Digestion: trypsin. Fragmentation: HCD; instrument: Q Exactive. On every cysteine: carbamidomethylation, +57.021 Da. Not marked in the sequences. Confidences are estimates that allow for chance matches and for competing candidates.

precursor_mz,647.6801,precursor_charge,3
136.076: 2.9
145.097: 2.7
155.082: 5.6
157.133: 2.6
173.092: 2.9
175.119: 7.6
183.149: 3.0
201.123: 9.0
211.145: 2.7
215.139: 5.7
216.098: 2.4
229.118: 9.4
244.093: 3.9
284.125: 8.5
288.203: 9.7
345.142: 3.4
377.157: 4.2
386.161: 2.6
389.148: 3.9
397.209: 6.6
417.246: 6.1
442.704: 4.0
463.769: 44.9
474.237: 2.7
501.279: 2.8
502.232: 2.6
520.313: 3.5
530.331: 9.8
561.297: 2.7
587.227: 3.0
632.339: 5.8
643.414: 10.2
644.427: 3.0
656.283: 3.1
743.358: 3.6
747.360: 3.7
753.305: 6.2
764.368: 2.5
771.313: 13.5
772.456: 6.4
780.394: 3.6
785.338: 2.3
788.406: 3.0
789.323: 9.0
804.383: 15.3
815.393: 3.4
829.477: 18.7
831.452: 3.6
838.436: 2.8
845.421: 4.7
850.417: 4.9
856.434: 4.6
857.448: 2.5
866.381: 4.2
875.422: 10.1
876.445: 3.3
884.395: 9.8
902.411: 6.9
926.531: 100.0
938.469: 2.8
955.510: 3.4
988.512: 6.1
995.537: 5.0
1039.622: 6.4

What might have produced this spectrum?
1) VEDAGDTTLLPGELIELR (confidence 0.99)

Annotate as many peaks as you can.
155.082 is internal PG; 175.119 is y1; 183.149 is internal LP-CO; 201.123 is a2; 211.145 is internal LP; 215.139 is internal TL; 229.118 is b2; 244.093 is internal DAG; 284.125 is internal PGE; 288.203 is y2; 345.142 is internal AGDT; 397.209 is internal LPGE; 417.246 is y3; 463.769 is y8^2; 520.313 is y9^2; 530.331 is y4; 587.227 is b6; 643.414 is y5; 771.313 is b8-H2O; 772.456 is y6; 789.323 is b8; 829.477 is y7; 884.395 is b9-H2O; 902.411 is b9; 926.531 is y8; 1039.622 is y9

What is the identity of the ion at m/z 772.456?
m/z 772.456 is y6: the last 6 residues (ELIELR), charge 1+.

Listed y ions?
y1, y2, y3, y4, y5, y6, y7, y8 and y9.

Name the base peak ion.
m/z 926.531 is y8: the last 8 residues (PGELIELR), charge 1+.